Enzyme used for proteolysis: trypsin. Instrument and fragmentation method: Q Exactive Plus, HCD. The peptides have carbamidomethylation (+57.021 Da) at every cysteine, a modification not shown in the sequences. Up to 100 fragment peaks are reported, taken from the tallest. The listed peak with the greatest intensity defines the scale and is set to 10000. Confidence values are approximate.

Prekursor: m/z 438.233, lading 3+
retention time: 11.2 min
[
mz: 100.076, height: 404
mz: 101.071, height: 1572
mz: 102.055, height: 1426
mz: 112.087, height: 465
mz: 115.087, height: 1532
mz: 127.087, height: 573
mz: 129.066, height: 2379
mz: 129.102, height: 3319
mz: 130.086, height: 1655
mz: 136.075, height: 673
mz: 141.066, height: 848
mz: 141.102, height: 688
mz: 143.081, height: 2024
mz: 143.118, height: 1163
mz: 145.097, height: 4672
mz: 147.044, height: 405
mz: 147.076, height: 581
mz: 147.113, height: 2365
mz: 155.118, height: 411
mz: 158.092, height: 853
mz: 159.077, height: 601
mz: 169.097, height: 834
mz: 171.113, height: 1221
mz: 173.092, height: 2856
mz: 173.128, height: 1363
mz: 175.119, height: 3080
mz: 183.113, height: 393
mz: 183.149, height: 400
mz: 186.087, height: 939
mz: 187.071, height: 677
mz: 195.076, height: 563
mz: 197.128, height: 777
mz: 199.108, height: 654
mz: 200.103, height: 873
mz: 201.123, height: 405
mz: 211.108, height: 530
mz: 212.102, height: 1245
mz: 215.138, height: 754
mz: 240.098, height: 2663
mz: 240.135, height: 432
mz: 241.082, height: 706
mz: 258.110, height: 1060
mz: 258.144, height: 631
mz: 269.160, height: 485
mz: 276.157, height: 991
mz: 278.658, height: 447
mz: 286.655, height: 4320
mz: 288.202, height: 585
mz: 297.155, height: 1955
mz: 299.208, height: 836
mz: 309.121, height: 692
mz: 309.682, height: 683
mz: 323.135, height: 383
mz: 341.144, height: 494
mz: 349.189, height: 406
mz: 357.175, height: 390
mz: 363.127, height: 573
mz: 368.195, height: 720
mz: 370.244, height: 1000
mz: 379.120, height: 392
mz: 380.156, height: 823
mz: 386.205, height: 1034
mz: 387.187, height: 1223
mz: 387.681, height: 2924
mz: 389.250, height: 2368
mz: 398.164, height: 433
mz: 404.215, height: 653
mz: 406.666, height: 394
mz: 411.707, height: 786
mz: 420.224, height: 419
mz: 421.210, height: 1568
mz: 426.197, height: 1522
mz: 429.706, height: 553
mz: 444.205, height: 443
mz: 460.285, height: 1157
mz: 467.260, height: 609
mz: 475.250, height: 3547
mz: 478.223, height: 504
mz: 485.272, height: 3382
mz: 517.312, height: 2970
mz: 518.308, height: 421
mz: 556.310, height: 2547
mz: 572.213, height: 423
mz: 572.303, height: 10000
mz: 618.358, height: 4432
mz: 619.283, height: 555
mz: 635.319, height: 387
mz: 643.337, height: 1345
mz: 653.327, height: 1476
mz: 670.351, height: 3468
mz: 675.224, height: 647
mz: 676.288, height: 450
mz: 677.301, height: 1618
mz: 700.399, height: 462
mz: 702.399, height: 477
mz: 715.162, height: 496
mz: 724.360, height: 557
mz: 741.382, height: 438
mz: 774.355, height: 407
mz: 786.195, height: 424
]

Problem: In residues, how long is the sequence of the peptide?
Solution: 13 residues in total.

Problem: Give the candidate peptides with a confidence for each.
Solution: KAVADANAPAQEK
Confidence: 99%

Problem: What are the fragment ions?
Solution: 572.303 = y5 | 286.655 = y5^2+ | 475.250 = y4 | 670.351 = b7 | 485.272 = b5 | 129.102 = y1-18 | 556.310 = b6 | 147.113 = y1 | 297.155 = internal PAQ | 130.086 = y1-17 | 101.071 = Q immonium | 426.197 = internal PAQE | 653.327 = b7-17 | 102.055 = E immonium | 643.337 = y6 | 387.187 = y3-17 | 258.110 = internal ADA | 386.205 = y3-18 | 370.244 = b4 | 276.157 = y2 | 299.208 = b3 | 368.195 = internal APAQ | 141.102 = b3-18^2+ | 404.215 = y3 | 258.144 = y2-18 | 467.260 = b5-18 | 724.360 = b8-17 | 278.658 = b6^2+ | 741.382 = b8 | 240.135 = internal APA | 183.113 = b2-17 | 357.175 = internal AVAD